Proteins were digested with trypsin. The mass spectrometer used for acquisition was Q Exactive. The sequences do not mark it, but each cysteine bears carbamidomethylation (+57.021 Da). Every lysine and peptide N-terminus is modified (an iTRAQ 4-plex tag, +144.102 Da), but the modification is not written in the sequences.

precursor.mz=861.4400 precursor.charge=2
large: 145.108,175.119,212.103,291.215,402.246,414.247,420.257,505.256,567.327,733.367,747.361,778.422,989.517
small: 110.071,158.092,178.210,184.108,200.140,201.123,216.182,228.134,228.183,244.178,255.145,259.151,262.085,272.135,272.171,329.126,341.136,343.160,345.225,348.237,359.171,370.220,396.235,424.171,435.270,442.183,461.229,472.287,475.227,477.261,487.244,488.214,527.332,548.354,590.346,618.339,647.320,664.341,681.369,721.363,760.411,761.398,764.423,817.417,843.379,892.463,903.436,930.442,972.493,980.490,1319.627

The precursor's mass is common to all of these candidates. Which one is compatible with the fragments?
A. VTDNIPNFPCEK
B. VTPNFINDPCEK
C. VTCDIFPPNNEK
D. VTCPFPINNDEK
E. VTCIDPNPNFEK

E, that is, VTCIDPNPNFEK. For the b and y ions, the match counts are 4 for A, 4 for B, 7 for C, 5 for D and 12 for E.

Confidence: confident
Peak labels:
m/z 778.422: y5
m/z 291.215: y1
m/z 145.108: intact tag
m/z 989.517: y7
m/z 733.367: b5
m/z 402.246: y2-H2O
m/z 505.256: b3
m/z 212.103: internal PN
m/z 567.327: y3
m/z 420.257: y2
m/z 244.178: b1
m/z 216.182: a1
m/z 477.261: a3
m/z 345.225: b2
m/z 972.493: y7-NH3
m/z 262.085: internal TC
m/z 761.398: y5-NH3
m/z 681.369: y4
m/z 618.339: b4
m/z 664.341: y4-NH3
m/z 760.411: y5-H2O
m/z 359.171: internal PNF
m/z 184.108: internal PN-CO
m/z 487.244: b3-H2O
m/z 892.463: y6
m/z 590.346: a4
m/z 488.214: internal PNFE